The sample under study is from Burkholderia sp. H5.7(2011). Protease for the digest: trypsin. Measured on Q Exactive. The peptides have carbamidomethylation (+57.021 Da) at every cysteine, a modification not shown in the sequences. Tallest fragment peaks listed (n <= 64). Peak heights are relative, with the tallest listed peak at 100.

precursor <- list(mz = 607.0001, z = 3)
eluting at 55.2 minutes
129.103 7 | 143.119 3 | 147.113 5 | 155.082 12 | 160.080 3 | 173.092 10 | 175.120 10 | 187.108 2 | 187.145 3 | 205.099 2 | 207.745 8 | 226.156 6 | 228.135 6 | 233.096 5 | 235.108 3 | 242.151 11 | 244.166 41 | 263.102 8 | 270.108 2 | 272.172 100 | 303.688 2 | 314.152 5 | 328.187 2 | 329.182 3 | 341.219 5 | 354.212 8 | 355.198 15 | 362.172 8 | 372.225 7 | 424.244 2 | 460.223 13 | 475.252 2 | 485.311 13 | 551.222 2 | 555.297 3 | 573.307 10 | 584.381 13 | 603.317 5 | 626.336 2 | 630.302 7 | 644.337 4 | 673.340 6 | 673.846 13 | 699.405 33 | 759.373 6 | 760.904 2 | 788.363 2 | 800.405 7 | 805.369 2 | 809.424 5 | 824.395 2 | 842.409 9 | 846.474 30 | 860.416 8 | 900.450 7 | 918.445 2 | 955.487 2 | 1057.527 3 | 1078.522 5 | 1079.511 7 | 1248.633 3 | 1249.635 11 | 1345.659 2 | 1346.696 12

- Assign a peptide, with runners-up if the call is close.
  MTVQIADTLFDVLQPK
ID confidence: 90%

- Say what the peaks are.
  147.113 y1, 244.166 y2, 372.225 y3, 485.311 y4, 584.381 y5, 699.405 y6, 846.474 y7, 233.096 b2, 460.223 b4, 573.307 b5, 759.373 b7, 860.416 b8, 129.103 y1-H2O, 226.156 y2-H2O, 354.212 y3-H2O, 355.198 y3-NH3, 314.152 b3-H2O, 555.297 b5-H2O, 626.336 b6-H2O, 842.409 b8-H2O, 955.487 b9-H2O, 205.099 a2, 228.135 int. VQ, 235.108 int. FD-CO, 242.151 int. QI, 263.102 int. FD, 328.187 int. DVL, 329.182 int. TVQ, 341.219 int. VQI, 362.172 int. FDV

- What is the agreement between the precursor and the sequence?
  m/z calculated: 606.9939. Resulting error: +10.3 ppm.

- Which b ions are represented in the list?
  b2, b4, b5, b7 and b8.

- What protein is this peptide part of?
  GTP cyclohydrolase 1 (folE, A0AA89C909, Burkholderia cepacia), residues 137 to 152 (other genes whose proteins hold it: 1).